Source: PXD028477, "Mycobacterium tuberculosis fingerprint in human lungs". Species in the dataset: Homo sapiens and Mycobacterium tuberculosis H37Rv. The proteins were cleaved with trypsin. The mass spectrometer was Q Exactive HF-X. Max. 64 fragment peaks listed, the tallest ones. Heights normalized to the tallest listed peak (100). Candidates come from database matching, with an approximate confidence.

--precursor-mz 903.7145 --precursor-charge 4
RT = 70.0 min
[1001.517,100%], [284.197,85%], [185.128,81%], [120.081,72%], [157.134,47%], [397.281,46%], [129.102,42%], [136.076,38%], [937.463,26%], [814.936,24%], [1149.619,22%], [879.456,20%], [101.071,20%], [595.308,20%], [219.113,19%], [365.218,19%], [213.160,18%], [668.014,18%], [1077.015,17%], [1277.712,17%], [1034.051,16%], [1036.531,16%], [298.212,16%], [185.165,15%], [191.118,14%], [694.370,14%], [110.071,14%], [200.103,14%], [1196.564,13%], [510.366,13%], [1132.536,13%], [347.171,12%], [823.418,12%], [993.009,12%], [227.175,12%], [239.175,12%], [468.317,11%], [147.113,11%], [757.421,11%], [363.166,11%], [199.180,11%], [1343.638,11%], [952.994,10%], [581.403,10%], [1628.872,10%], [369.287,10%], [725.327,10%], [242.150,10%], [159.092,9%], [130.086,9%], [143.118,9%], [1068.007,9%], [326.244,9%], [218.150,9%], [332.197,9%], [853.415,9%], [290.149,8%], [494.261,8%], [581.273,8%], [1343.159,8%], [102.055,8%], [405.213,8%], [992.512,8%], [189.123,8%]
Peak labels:
  147.113 y1
  218.150 y2
  365.218 y3
  494.261 y4
  595.308 y5
  823.418 y7
  937.463 y8
  1036.531 y9
  1149.619 y10
  1277.712 y11
  757.421 y13^2
  1628.872 y14
  814.936 y14^2
  879.456 y15^2
  952.994 y16^2
  1001.517 y17^2
  668.014 y17^3
  1077.015 y18^2
  1343.159 y22^2
  185.128 b2
  284.197 b3
  397.281 b4
  510.366 b5
  581.403 b6
  129.102 y1-H2O
  130.086 y1-NH3
  992.512 y17-H2O^2
  993.009 y17-NH3^2
  1068.007 y18-H2O^2
  1132.536 y19-NH3^2
  1196.564 y20-NH3^2
  157.134 a2
  369.287 a4
  185.165 LV-CO internal
  191.118 AF-CO internal
  199.180 LI-CO internal
  200.103 AQ internal
  213.160 LV internal
  219.113 AF internal
  227.175 LI internal
  242.150 LQ internal
  290.149 AFA internal
  298.212 LIA internal
  326.244 LVL internal
  332.197 IAF internal
  347.171 FAQ internal
  363.166 AQY internal
  405.213 QYL internal
  725.327 PFEDHV internal
  101.071 imm. Q
  102.055 imm. E
  110.071 imm. H
  120.081 imm. F
  136.076 imm. Y
Hits:
1. ALVLIAFAQYLQQC[Trioxidation]PFEDHVKLVNEVTEFAK, probable
Elemental formula: C166H255N39O49S; Calculated mass: 3610.8382 Da; Precursor mass error: -2.6 ppm; Bonds covered: 22 of 30; Source protein: Albumin (ALB, P02768)